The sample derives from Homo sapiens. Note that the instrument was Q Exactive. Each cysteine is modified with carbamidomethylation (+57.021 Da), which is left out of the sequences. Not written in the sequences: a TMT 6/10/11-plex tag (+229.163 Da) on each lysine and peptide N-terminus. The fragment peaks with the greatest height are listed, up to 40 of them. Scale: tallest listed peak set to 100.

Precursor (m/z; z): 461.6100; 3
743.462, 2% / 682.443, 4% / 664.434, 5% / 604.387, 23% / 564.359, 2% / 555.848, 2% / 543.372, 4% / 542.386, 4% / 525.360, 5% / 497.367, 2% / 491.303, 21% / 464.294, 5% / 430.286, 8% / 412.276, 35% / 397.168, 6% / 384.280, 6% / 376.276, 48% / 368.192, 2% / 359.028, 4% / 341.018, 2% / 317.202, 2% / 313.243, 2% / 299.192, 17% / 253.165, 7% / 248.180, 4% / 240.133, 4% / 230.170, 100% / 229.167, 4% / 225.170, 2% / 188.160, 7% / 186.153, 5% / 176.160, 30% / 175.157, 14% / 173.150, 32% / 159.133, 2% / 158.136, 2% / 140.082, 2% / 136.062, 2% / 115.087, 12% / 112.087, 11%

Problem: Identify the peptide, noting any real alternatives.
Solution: S[Phospho]LIRLDK
Match confidence: 99%
Other contenders: none in contention

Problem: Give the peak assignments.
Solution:
ion	m/z
cleaved tag	230.170
y1	376.276
b2-98	412.276
y3	604.387
y2	491.303
immonium R-17	112.087
b1	397.168
b3-98	525.360
y4-17	743.462

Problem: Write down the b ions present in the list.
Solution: b1.